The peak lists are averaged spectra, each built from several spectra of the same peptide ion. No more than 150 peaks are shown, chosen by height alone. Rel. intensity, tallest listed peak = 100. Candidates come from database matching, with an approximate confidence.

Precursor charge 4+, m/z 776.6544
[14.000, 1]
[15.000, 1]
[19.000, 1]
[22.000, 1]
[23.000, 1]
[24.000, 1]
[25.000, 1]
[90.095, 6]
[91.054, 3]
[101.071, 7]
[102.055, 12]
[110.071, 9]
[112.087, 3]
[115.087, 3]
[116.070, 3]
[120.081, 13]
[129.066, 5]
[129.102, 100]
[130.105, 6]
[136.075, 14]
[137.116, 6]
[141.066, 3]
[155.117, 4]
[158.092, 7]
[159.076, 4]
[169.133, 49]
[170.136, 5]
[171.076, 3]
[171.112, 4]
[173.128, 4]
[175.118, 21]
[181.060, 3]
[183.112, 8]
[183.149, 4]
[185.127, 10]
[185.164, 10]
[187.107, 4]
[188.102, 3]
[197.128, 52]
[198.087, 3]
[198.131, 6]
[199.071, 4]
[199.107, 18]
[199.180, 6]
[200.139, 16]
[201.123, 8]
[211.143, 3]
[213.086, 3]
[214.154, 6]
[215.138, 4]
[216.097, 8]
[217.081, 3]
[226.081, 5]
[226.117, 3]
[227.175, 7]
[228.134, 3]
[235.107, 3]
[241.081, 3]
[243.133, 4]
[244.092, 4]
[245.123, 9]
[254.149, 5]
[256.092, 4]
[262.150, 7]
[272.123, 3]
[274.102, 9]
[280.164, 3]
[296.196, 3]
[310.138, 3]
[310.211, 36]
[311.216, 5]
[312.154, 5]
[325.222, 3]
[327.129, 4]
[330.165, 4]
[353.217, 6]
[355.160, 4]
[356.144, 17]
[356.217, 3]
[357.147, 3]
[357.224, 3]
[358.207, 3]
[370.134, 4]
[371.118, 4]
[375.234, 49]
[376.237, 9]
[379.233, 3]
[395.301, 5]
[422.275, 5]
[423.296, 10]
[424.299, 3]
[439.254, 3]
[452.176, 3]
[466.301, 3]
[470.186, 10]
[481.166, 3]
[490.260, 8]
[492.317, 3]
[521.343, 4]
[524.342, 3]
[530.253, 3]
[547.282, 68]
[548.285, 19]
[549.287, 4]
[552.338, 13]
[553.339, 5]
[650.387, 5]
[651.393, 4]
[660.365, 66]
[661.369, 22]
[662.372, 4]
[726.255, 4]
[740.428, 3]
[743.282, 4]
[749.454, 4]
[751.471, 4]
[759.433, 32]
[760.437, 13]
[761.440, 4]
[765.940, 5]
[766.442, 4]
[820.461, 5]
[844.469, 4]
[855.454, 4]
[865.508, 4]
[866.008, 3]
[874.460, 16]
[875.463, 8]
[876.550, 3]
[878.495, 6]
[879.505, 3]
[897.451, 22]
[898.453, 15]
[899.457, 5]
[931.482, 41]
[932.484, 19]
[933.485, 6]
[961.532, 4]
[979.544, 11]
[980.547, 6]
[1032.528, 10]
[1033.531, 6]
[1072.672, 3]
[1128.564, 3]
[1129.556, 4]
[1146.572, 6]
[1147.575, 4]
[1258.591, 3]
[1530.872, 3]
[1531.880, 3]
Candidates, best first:
#1 PVLLEPIM[Oxidation]K[Label:13C(6)15N(2)]VEVETPEENTGDVIGDLSR [98%]
Modified residues: oxidation on M8 and a heavy SILAC label on K9; Calculated mass: 3102.5886 Da; Explained intensity: 64%; Bond coverage: 15 of 27; Protein's organism: Escherichia coli
Ion assignments:
175.12,y1
262.15,y2
375.23,y3
490.26,y4
547.28,y5
660.37,y6
759.43,y7
874.46,y8
931.48,y9
1032.53,y10
1146.57,y11
197.13,b2
310.21,b3
423.30,b4
552.34,b5
158.09,y1-NH3
245.12,y2-NH3
357.22,y3-H2O
358.21,y3-NH3
530.25,y5-NH3
1128.56,y11-H2O
1258.59,y12-NH3
169.13,a2
395.30,a4
524.34,a5
141.07,int. TG-H2O
159.08,int. TG
171.11,int. IG
173.13,int. LS-CO
183.11,int. LS-H2O
183.15,int. PI-CO
188.10,int. NT-CO
198.09,int. NT-H2O
199.11,int. TP
199.18,int. LL-CO
201.12,int. LS
211.14,int. PI
215.14,int. LE-CO
216.10,int. NT
226.08,int. EN-H2O
227.18,int. LL
243.13,int. LE
244.09,int. EN
256.09,int. TGD-H2O
272.12,int. GDV
274.10,int. TGD
312.15,int. VET-H2O
330.17,int. VET
356.14,int. PEE
356.22,int. LLE
470.19,int. PEEN
102.06,imm. E
112.09,imm. R-NH3
170.14,a2 iso1
198.13,b2 iso1
311.22,b3 iso1
357.15,int. PEE iso1
376.24,y3 iso1
424.30,b4 iso1
548.29,y5 iso1
549.29,y5 iso2
553.34,b5 iso1
661.37,y6 iso1
662.37,y6 iso2
760.44,y7 iso1
761.44,y7 iso2
875.46,y8 iso1
932.48,y9 iso1
933.49,y9 iso2
1033.53,y10 iso1
1129.56,y11-H2O iso1
1147.58,y11 iso1

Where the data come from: Species sampled: Escherichia coli. Which fragmentation method? HCD.